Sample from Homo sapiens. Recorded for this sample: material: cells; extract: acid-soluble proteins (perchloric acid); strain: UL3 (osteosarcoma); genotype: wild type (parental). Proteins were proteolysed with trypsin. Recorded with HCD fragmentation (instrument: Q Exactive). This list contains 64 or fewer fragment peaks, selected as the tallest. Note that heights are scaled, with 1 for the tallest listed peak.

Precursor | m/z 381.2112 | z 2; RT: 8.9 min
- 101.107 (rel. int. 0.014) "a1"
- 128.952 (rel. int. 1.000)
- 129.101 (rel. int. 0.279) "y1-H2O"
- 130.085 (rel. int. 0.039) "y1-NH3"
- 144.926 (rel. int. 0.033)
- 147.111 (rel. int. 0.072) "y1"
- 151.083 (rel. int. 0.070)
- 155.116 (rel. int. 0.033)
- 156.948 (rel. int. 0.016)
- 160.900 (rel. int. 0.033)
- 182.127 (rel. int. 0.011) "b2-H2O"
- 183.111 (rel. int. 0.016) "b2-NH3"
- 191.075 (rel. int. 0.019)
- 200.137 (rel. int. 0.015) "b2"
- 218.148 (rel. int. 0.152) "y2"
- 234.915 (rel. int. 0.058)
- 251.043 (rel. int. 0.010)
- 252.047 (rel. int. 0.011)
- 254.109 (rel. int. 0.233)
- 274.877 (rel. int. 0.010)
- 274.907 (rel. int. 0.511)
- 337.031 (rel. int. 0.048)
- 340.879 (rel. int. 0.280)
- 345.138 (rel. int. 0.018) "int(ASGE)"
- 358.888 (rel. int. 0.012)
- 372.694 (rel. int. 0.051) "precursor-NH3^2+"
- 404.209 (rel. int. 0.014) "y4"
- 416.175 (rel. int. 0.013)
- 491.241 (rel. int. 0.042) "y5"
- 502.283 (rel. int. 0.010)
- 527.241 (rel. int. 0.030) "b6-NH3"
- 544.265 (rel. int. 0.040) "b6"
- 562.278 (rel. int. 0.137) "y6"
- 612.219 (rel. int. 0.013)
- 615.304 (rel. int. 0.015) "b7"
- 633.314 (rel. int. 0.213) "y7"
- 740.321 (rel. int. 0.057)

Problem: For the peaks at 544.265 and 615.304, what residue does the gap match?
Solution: A difference of 71.039 is observed; it matches alanine (A), residue mass 71.037.

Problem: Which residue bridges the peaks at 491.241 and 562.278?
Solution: For a gap of 71.037, the match is alanine (A), with residue mass 71.037.

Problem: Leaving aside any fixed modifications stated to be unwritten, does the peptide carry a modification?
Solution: None to report.

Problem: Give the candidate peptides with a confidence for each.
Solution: KAASGEAK
Probability: 0.99
Lower-ranked matches: nothing close

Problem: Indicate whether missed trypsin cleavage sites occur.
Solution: It contains 1, located after K1.

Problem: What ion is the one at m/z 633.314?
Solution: Peak m/z 633.314 -> y7: the last 7 residues (AASGEAK), charge 1+.